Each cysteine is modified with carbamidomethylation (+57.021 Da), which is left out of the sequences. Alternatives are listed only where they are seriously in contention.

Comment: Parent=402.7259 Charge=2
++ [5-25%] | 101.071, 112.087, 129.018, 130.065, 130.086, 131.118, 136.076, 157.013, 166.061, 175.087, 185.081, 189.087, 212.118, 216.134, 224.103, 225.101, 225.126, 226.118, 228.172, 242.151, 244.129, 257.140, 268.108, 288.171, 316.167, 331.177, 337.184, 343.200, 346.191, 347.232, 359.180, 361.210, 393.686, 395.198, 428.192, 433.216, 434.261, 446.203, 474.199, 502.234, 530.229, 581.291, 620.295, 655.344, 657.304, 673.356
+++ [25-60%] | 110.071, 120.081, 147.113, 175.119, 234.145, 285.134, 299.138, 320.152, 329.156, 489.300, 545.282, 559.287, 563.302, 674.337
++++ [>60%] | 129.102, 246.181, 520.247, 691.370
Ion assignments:
101.071 → immonium Q
129.102 → y1-H2O
130.086 → y1-NH3
147.113 → y1
216.134 → y2-H2O
225.126 → b2-NH3
234.145 → y2
242.151 → b2
337.184 → y6-H2O 2+
343.200 → a3
346.191 → y6 2+
347.232 → y3
434.261 → y4
563.302 → y5
673.356 → y6-H2O
674.337 → y6-NH3
691.370 → y6
Peptide: IQESLSK
Assignment confidence: very strong
Formula: C34H61N9O13; Theoretical neutral mass: 803.4389 Da; Mass error: -2.0 ppm; Share of listed intensity explained: 34%; Source protein: J domain-containing protein 1 (JID1, Q12350); Location: 230-236; Neutral mass: 803.437 Da; Order not fixed by the main ion series: none

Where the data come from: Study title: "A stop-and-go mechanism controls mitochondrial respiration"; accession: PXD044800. Species of origin: Saccharomyces cerevisiae. The proteins were cleaved with trypsin. Run on Orbitrap Exploris 480.